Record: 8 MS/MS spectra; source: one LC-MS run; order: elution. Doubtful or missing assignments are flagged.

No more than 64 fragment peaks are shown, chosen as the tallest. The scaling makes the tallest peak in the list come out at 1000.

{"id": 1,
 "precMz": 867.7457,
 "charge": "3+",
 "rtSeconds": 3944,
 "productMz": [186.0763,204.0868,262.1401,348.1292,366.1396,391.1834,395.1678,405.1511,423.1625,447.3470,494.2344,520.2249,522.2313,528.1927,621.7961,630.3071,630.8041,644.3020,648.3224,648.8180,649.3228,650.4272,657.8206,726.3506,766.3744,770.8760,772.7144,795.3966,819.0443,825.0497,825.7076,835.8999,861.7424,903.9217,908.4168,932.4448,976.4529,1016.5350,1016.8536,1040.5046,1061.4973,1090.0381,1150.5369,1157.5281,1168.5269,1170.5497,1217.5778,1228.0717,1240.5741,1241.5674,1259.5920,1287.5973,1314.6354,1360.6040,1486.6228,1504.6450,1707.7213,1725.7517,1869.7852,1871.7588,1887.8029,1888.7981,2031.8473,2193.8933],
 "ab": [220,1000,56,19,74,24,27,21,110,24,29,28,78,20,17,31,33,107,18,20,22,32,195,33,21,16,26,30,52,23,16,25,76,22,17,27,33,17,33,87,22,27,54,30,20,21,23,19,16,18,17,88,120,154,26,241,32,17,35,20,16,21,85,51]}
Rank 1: TN[Ammonia-loss]SHVKEELEHPGVEHFKEEDK
P(correct): 0.70
Not ruled out: another sequence or form - 0.30
What each peak is: 262.1401 = y2 | 391.1834 = y3 | 395.1678 = a4 | 405.1511 = b4-18 | 423.1625 = b4 | 494.2344 = a5 | 520.2249 = y4 | 522.2313 = b5 | 630.3071 = y5-18 | 644.3020 = b11^2+ | 648.3224 = y5 | 648.8180 = y11-18^2+ | 649.3228 = y11-18^2+ isotope | 657.8206 = y11^2+ | 726.3506 = y12^2+ | 770.8760 = b14^2+ | 772.7144 = y19^3+ | 795.3966 = y6 | 861.7424 = prec-18^3+ | 903.9217 = b16^2+ | 908.4168 = b8 | 932.4448 = y7 | 976.4529 = y16^2+ | 1040.5046 = y17^2+ | 1061.4973 = y8 | 1090.0381 = y18^2+ | 1150.5369 = b10 | 1170.5497 = b20^2+ | 1217.5778 = y10 | 1228.0717 = b21^2+ | 1287.5973 = b11 | 1314.6354 = y11

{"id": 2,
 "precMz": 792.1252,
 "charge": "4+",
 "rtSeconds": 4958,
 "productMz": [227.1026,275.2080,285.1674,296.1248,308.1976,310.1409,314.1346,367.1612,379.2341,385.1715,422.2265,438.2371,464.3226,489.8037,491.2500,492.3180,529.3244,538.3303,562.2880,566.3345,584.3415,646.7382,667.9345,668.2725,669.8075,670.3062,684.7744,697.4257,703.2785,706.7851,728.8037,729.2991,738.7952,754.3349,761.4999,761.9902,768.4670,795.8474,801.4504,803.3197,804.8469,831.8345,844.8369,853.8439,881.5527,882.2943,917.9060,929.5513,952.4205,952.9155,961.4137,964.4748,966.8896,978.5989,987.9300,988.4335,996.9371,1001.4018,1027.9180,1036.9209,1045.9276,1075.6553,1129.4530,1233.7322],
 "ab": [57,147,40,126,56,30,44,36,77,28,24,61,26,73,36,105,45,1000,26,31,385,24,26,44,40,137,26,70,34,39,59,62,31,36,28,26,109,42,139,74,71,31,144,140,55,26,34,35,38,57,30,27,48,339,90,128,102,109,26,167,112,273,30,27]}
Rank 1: RQHSAC[Methylthio]AS[Phospho]TSHIAETPESAPPIALPPDKK
P(correct): 0.35
Not ruled out: RQHSAC[Methylthio]ASTS[Phospho]HIAETPESAPPIALPPDKK - 0.35; RQHS[Phospho]AC[Methylthio]ASTSHIAETPESAPPIALPPDKK - 0.20; RQHSAC[Methylthio]AST[Phospho]SHIAETPESAPPIALPPDKK - 0.05
These differ only in where the modification sits.
What each peak is under the best match: 227.1026 = internal-PE | 275.2080 = y2 | 285.1674 = b2 | 296.1248 = internal-PES-18 | 308.1976 = internal-PPI | 310.1409 = internal-PPD | 314.1346 = internal-PES | 379.2341 = internal-APPI | 385.1715 = internal-PESA | 422.2265 = b3 | 438.2371 = internal-PPDK | 489.8037 = y9^2+ | 491.2500 = b4-18 | 492.3180 = internal-PPIAL | 529.3244 = y10-18^2+ | 538.3303 = y10^2+ | 562.2880 = b5-18 | 566.3345 = y5-18 | 584.3415 = y5 | 646.7382 = b11^2+ | 697.4257 = y6 | 703.2785 = b12^2+ | 729.2991 = b6 | 738.7952 = b13^2+ | 754.3349 = b14-98^2+ | 768.4670 = y7 | 803.3197 = b14^2+ | 844.8369 = b15-18^2+ | 853.8439 = b15^2+ | 881.5527 = y8 | 917.9060 = b17-98^2+ | 961.4137 = b18-98^2+ | 966.8896 = b17^2+ | 978.5989 = y9 | 996.9371 = b19-98^2+ | 1001.4018 = b18-18^2+ | 1036.9209 = b19-18^2+ | 1045.9276 = b19^2+ | 1075.6553 = y10 | 1233.7322 = y12

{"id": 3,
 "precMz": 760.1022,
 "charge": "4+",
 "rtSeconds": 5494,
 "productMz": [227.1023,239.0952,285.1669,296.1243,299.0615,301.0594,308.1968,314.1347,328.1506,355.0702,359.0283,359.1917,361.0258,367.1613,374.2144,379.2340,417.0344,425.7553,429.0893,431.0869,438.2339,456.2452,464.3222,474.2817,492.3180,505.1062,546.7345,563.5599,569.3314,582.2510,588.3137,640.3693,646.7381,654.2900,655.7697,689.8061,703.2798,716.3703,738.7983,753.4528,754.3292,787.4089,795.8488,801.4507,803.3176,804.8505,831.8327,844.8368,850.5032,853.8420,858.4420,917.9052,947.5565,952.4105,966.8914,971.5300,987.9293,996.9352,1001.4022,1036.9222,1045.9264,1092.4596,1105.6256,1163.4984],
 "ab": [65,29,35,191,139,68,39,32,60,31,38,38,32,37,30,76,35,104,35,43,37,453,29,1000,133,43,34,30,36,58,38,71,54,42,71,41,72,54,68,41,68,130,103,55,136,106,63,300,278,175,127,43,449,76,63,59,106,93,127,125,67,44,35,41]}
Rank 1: RQHSAC[Methylthio]AS[Phospho]TSHIAETPESAPPIALPPDK
P(correct): 0.30
Not ruled out: RQHS[Phospho]AC[Methylthio]ASTSHIAETPESAPPIALPPDK - 0.30; RQHSAC[Methylthio]ASTS[Phospho]HIAETPESAPPIALPPDK - 0.25
These differ only in where the modification sits.
What each peak is under the best match: 227.1023 = internal-PE | 285.1669 = b2 | 296.1243 = internal-PES-18 | 308.1968 = internal-PPI | 314.1347 = internal-PES | 328.1506 = internal-ETP | 359.1917 = y3 | 379.2340 = internal-APPI | 425.7553 = y8^2+ | 438.2339 = y4-18 | 456.2452 = y4 | 474.2817 = y9^2+ | 492.3180 = internal-PPIAL | 569.3314 = y5 | 640.3693 = y6 | 646.7381 = b11^2+ | 654.2900 = b12-98^2+ | 689.8061 = b13-98^2+ | 703.2798 = b12^2+ | 738.7983 = b13^2+ | 753.4528 = y7 | 754.3292 = b14-98^2+ | 803.3176 = b14^2+ | 804.8505 = b15-98^2+ | 844.8368 = b15-18^2+ | 850.5032 = y8 | 853.8420 = b15^2+ | 917.9052 = b17-98^2+ | 947.5565 = y9 | 966.8914 = b17^2+ | 996.9352 = b19-98^2+ | 1001.4022 = b18-18^2+ | 1036.9222 = b19-18^2+ | 1045.9264 = b19^2+ | 1105.6256 = y11

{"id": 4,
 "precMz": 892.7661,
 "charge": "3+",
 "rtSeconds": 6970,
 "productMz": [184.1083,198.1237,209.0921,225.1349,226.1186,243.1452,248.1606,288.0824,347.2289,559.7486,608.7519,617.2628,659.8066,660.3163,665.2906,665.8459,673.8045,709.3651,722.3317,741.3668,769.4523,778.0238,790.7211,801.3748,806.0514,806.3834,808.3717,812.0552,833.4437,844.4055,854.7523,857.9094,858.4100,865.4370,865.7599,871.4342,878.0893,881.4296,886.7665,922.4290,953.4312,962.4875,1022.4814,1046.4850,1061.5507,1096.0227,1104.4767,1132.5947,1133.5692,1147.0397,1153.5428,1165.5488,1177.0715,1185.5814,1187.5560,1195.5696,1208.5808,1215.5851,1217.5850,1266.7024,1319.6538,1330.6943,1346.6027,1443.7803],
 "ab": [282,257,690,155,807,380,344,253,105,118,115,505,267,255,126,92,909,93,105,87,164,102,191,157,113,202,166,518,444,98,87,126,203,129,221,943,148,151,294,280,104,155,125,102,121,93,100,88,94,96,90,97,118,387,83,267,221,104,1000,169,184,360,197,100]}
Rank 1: NKPQQNLQEDLPTAVEPLM[Oxidation]EVTK, carrying a calcium ion in place of two protons (+37.947 Da) at an undetermined site
P(correct): 0.40
Not ruled out: another sequence or form - 0.60
What each peak is: 225.1349 = b2-18 | 226.1186 = b2-17 | 243.1452 = b2 | 248.1606 = y2 | 347.2289 = y3 | 608.7519 = b10-17^2+ | 617.2628 = b10^2+ | 665.2906 = b11-17^2+ | 665.8459 = y12^2+ | 673.8045 = b11^2+ | 709.3651 = internal-PQQNLQ | 722.3317 = b12^2+ | 808.3717 = b14^2+ | 812.0552 = y21^3+ | 833.4437 = y7 | 854.7523 = y22^3+ | 857.9094 = b15^2+ | 858.4100 = b15^2+ isotope | 871.4342 = prec-64^3+ | 886.7665 = prec-18^3+ | 922.4290 = b16^2+ | 962.4875 = y8 | 1061.5507 = y9 | 1096.0227 = y19-18^2+ | 1132.5947 = y10 | 1185.5814 = y21-64^2+ | 1208.5808 = y21-18^2+ | 1217.5850 = y21^2+ | 1266.7024 = y12-64 | 1330.6943 = y12 | 1346.6027 = b11 | 1443.7803 = y13

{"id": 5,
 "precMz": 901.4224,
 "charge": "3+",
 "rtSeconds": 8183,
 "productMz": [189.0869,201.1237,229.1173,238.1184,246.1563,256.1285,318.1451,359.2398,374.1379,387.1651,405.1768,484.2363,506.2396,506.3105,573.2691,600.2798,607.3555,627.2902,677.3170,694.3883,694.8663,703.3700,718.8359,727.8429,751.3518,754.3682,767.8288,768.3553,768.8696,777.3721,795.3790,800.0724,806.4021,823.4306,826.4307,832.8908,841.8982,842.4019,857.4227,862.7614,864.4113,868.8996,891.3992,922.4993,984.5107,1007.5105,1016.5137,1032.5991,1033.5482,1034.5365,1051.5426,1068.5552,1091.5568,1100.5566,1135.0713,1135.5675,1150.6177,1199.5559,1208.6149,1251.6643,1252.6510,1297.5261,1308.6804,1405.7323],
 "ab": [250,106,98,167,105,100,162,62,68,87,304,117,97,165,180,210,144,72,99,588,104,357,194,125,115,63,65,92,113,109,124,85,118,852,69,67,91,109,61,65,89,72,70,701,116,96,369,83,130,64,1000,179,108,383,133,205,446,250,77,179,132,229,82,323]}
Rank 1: STFS[Phospho]PAPRPEM[Oxidation]PGTVEVESTFLAR
P(correct): 0.90
Molecular formula: C115H181N30O41PS; Matched intensity: 82%; Bonds covered: 15 of 23; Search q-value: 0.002; Order taken from the database: S1-T2, F3-S4, P5-A6, P7-M11, A23-R24
What each peak is: 189.0869 = b2 | 201.1237 = internal-TV | 229.1173 = internal-VE | 238.1184 = internal-PGT-18 | 246.1563 = y2 | 256.1285 = internal-PGT | 318.1451 = b3-18 | 359.2398 = y3 | 374.1379 = internal-PEM[Oxidation] | 405.1768 = b4-98 | 506.3105 = y4 | 573.2691 = b6-98 | 600.2798 = b11-98^2+ | 607.3555 = y5 | 627.2902 = internal-PRPEM[Oxidation] | 677.3170 = b13-98^2+ | 694.3883 = y6 | 703.3700 = y13^2+ | 727.8429 = b14-98^2+ | 767.8288 = b14-18^2+ | 777.3721 = b15-98^2+ | 806.4021 = y7-17 | 823.4306 = y7 | 832.8908 = y15-17^2+ | 841.8982 = b16-98^2+ | 842.4019 = b16-98^2+ isotope | 922.4993 = y8 | 984.5107 = y18-64^2+ | 1007.5105 = y18-18^2+ | 1016.5137 = y18^2+ | 1051.5426 = y9 | 1068.5552 = y20-64^2+ | 1091.5568 = y20-18^2+ | 1100.5566 = y20^2+ | 1135.0713 = y21-98^2+ | 1135.5675 = y21-98^2+ isotope | 1150.6177 = y10 | 1199.5559 = b11-98 | 1251.6643 = y11 | 1297.5261 = b11 | 1308.6804 = y12 | 1405.7323 = y13

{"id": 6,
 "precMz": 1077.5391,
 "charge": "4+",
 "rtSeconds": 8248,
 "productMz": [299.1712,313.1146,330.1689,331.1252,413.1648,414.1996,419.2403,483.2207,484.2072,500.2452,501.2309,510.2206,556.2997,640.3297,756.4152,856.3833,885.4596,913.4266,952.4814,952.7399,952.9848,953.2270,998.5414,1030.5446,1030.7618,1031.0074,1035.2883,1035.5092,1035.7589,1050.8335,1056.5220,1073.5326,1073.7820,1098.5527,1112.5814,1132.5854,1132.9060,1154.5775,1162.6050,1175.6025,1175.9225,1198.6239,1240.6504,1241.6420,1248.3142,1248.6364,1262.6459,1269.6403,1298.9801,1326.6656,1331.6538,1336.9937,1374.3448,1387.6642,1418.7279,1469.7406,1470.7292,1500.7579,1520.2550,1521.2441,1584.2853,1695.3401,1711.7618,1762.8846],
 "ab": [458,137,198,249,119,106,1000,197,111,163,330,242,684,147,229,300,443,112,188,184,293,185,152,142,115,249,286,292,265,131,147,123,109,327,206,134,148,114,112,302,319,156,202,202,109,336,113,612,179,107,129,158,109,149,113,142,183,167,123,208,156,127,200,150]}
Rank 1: VAQN[Deamidated]SPSVENIQTSQAEQAKPLQEDILM[Oxidation]QNIETVHPFR
P(correct): 0.85
Not ruled out: VAQ[Deamidated]NSPSVENIQTSQAEQAKPLQEDILM[Oxidation]QNIETVHPFR - 0.10
These differ only in where the modification sits.
Molecular formula: C184H296N52O65S; Matched intensity: 52%; Bonds covered: 19 of 37; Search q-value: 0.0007; Order taken from the database: V1-Q3, P6-E9, N10-I11, S14-A16, E17-A19, P21-I26, T33-V34, P36-R38
What each peak is under the best match: 299.1712 = b3 | 313.1146 = internal-QN[Deamidated]S-18 | 330.1689 = internal-ETV | 331.1252 = internal-QN[Deamidated]S | 414.1996 = b4 | 419.2403 = y3 | 483.2207 = b5-18 | 484.2072 = b5-17 | 501.2309 = b5 | 556.2997 = y4 | 640.3297 = internal-PSVENI | 756.4152 = y6 | 885.4596 = y7 | 913.4266 = b9 | 998.5414 = y8 | 1056.5220 = b20^2+ | 1098.5527 = y18^2+ | 1112.5814 = y9 | 1162.6050 = y19^2+ | 1240.6504 = y10 | 1269.6403 = y33^3+ | 1326.6656 = y22^2+ | 1336.9937 = y35^3+ | 1387.6642 = y11 | 1469.7406 = y25^2+ | 1500.7579 = y12 | 1520.2550 = y26^2+ | 1584.2853 = y27^2+

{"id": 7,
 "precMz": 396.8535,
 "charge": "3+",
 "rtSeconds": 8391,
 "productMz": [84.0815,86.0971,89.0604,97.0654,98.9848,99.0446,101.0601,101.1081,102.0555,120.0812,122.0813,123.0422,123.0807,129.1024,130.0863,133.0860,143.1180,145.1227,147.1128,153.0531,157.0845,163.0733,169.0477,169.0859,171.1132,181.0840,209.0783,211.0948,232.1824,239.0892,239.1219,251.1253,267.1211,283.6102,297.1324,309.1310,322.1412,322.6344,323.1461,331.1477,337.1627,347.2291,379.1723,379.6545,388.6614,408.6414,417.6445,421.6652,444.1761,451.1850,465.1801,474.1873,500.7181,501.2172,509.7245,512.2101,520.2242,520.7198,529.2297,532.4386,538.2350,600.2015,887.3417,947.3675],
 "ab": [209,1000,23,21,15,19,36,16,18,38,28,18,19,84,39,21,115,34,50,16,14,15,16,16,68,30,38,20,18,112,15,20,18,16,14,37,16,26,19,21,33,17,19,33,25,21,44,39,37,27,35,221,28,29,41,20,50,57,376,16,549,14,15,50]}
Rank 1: LGLEDFESLK with a calcium ion in place of two protons (+37.947 Da) (unlocalised)
P(correct): 0.90
What each peak is: 84.0815 = imm K-17 | 86.0971 = imm L/I | 101.1081 = imm K | 102.0555 = imm E | 120.0812 = imm F | 129.1024 = y1-18 | 130.0863 = y1-17 | 143.1180 = a2 | 147.1128 = y1 | 171.1132 = b2 | 322.1412 = y5-18^2+ | 322.6344 = y5-17^2+ | 331.1477 = y5^2+ | 347.2291 = y3 | 379.6545 = y6-18^2+ | 388.6614 = y6^2+ | 444.1761 = y7-18^2+ | 500.7181 = y8-18^2+ | 501.2172 = y8-18^2+ isotope | 509.7245 = y8^2+ | 529.2297 = y9-18^2+ | 538.2350 = y9^2+ | 887.3417 = y7-18

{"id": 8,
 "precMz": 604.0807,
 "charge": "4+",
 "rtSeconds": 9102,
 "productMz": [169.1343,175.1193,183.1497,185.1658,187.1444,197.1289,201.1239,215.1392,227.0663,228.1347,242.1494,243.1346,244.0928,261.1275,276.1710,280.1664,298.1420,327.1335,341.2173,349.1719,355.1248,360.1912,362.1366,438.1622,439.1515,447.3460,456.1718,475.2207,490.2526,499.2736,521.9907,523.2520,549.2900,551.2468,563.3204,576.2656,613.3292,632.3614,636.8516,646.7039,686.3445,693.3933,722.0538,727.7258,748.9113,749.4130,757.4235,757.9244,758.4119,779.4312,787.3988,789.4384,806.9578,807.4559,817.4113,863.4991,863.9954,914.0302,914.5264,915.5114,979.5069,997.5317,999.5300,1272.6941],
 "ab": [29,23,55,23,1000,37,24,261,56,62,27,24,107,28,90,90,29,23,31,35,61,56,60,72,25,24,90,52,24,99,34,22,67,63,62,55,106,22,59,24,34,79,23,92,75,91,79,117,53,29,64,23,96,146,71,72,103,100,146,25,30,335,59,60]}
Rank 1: TLQDQTLVQ[Deamidated]IFKPLTHSLSDK
P(correct): 0.50
Not ruled out: TLQ[Deamidated]DQTLVQIFKPLTHSLSDK - 0.25; TLQDQ[Deamidated]TLVQIFKPLTHSLSDK - 0.20
These differ only in where the modification sits.
What each peak is under the best match: 187.1444 = a2 | 197.1289 = b2-18 | 201.1239 = internal-SL | 215.1392 = b2 | 242.1494 = internal-LQ | 243.1346 = internal-Q[Deamidated]I | 244.0928 = internal-QD | 276.1710 = internal-FK | 349.1719 = y3 | 499.2736 = y9^2+ | 549.2900 = y5 | 563.3204 = y10^2+ | 636.8516 = y11^2+ | 686.3445 = y6 | 693.3933 = y12^2+ | 748.9113 = b13-17^2+ | 749.4130 = y13-17^2+ | 757.4235 = b13^2+ | 757.9244 = y13^2+ | 787.3988 = y7 | 807.4559 = y14^2+ | 863.9954 = y15^2+ | 914.5264 = y16^2+ | 979.5069 = y9-18 | 997.5317 = y9 | 1272.6941 = y11

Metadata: Organism(s): Homo sapiens. Experimental condition: strain: HEK293T; material: cells (anti-FLAG immunoprecipitate); time: 48 h after transfection. Enzyme used for proteolysis: trypsin. Instrument: Q Exactive (fragmentation by HCD).